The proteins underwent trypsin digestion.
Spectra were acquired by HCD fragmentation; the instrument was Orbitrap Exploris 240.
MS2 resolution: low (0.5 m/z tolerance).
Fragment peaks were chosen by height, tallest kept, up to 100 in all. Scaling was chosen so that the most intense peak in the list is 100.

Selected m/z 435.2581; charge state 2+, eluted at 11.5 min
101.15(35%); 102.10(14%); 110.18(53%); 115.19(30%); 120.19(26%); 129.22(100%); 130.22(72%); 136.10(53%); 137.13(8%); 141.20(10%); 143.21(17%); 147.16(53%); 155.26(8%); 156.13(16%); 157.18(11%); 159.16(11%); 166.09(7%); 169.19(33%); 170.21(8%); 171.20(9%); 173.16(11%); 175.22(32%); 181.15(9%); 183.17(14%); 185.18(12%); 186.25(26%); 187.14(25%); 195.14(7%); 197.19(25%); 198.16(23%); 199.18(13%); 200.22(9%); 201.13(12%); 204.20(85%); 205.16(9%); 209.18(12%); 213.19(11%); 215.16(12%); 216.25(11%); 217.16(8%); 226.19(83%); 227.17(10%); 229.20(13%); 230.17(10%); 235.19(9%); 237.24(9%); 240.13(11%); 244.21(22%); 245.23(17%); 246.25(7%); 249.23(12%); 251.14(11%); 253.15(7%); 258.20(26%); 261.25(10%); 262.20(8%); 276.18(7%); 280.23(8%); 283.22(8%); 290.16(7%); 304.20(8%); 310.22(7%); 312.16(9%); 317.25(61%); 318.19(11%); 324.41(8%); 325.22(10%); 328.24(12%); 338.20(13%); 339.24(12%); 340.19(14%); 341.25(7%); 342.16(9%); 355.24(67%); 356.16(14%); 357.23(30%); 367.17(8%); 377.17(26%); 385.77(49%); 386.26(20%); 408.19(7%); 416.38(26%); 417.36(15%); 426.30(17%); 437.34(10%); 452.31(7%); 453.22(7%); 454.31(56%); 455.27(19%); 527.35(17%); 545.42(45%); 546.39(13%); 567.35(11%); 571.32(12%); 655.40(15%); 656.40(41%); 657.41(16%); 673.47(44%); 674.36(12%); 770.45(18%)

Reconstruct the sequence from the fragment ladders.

Neutral mass 868.502 Da (precursor m/z 435.2581, 2+).

y ladder as read from the C-terminus, with water plus a proton (19.018) as the base:
y1 147.16: +128.14 = K/Q
y2 204.20: +57.04 = G
y3 317.25: +113.05 = L/I
y4 416.38: +99.13 = V
y5 545.42: +129.04 = E
y6 673.47: +128.05 = K/Q
y7 770.45: +96.98 = P
From the end of the y ladder to the whole peptide (MH+): 99.06 = V

Take a proton (1.007) as the start and read the b series from the N-terminus:
b2 197.19: +196.18 = tentatively P + V, order unknown
b3 325.22: +128.03 = K/Q
b4 454.31: +129.09 = E

Peptide matched to the spectrum: VPQEVLGK, computed mass 868.502 Da. The steps do not tell L from I or K from Q, so the letters chosen there are not shown by the ladders.

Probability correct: 0.99
Fragment assignments: y1-H2O = 129.22, y2 = 204.20, y3 = 317.25, b4 = 454.31, y1 = 147.16, y7(2+) = 385.77, y5 = 545.42, y6 = 673.47, a2 = 169.19, y4 = 416.38, b2 = 197.19, b4 iso1 = 455.27, y7 = 770.45, y5-H2O = 527.35, y5 iso1 = 546.39, y6 iso1 = 674.36, b3 = 325.22